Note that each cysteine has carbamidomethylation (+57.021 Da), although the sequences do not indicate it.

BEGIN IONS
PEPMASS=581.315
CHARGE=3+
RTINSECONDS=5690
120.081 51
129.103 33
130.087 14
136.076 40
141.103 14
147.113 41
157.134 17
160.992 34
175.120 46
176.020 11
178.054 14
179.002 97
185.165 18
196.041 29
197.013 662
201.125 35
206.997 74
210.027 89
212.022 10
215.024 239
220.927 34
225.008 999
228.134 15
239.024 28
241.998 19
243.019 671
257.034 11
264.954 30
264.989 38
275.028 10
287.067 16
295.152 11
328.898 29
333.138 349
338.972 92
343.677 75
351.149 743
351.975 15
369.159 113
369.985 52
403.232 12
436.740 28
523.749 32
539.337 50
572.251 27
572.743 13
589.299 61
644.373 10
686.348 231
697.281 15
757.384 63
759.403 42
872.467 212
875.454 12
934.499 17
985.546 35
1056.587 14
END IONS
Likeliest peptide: TRPAIFADIAPPSTER (confidence 0.80)
Annotation:
175.120  y1
589.299  y5
295.152  y5(2+)
686.348  y6
343.677  y6(2+)
757.384  y7
539.337  b5
872.467  b8
436.740  b8(2+)
985.546  b9
1056.587  b10
120.081  imm. F

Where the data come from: Peptides were generated by digestion with trypsin. Instrument | Q Exactive.